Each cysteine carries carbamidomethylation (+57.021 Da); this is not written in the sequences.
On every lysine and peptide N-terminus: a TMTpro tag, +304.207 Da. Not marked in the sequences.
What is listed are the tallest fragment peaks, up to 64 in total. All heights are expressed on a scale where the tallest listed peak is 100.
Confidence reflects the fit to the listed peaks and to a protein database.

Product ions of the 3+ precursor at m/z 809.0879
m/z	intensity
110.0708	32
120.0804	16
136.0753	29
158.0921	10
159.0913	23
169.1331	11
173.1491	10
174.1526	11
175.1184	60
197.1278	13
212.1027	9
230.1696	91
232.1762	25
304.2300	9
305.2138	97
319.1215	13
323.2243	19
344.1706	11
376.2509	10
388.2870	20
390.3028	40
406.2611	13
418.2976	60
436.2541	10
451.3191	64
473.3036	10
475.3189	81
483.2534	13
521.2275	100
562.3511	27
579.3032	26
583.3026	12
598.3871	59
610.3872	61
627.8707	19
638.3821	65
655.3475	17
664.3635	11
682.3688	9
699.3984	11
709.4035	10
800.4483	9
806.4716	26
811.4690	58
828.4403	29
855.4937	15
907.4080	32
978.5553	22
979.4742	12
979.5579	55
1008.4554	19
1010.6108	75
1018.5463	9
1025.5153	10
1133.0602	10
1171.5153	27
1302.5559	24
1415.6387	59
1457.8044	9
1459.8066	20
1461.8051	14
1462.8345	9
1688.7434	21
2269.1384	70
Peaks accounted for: 175.1184: y1, 521.2275: y3, 907.4080: y7, 1008.4554: y8, 1171.5153: y9, 1302.5559: y10, 1415.6387: y11, 1688.7434: y14, 1010.6108: b4, 562.3511: b5++, 627.8707: b6++, 709.4035: b7++, 158.0921: y1-NH3, 344.1706: y2-NH3, 136.0753: immonium Y, 159.0913: immonium W, 305.2138: intact tag
ID: KGTDIMYTGTLDCWR, 0.99
Precursor error: -0.3 ppm; Bond coverage: 8 of 14; Protein match: ADP/ATP translocase 2 (Slc25a5, P51881); Location: 245-259

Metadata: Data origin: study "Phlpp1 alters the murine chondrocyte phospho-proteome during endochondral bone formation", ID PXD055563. The sample was sourced from Mus musculus. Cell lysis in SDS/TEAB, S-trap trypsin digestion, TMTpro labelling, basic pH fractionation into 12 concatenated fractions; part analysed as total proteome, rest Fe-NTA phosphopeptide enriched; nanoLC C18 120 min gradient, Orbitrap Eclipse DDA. Experimental condition: material: chondrocytes; extract: total protein (unenriched); fraction: 12. The sample was digested using trypsin.